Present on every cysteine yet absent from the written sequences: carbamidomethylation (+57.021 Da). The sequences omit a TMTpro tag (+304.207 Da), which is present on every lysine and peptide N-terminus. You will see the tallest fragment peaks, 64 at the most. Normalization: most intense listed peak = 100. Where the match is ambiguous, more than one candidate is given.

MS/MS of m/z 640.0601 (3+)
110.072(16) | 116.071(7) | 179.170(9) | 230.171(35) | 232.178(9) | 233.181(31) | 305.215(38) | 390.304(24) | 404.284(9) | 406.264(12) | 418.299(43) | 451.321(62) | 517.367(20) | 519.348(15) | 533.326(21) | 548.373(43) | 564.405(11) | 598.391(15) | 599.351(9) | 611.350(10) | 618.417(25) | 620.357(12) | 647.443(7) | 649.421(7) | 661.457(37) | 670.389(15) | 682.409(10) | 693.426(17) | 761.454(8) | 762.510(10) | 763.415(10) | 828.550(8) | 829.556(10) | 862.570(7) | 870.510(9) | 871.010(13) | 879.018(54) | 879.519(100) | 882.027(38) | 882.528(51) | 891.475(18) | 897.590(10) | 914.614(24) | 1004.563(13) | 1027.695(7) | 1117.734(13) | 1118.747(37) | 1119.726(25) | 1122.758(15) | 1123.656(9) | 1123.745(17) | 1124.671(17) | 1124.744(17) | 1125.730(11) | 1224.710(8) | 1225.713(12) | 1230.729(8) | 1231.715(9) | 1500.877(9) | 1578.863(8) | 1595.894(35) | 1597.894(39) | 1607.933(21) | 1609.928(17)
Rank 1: LDSE[+14.0157]QLPLRPK
Confidence: 90%
Mods: methylation on E4
Molecular formula: C74[13C]14H150N18[15N]4O24
Mass error: +2.1 ppm
Backbone bonds with an ion: 8 of 10
Protein match: CD2-associated protein (CD2AP, Q9Y5K6)
Precursor neutral mass: 1917.158 Da
Residues the ladder does not order: P7-R9
Fragment annotation: 305.215 = whole tag, 390.304 = a1, 418.299 = b1, 451.321 = y1, 533.326 = b2, 548.373 = y2, 620.357 = b3, 693.426 = y9^2, 763.415 = b4, 891.475 = b5, 897.590 = y5-NH3, 914.614 = y5, 1004.563 = b6, 1027.695 = y6, 1500.877 = y10

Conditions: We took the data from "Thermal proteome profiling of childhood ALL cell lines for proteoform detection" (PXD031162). The sample derives from Homo sapiens. Sample details: material: cells; health: childhood B cell precursor acute lymphoblastic leukemia; extract: soluble protein after heat treatment; fraction: 57. Protease: trypsin. Fragmentation was carried out by HCD, with Q Exactive HF as the instrument.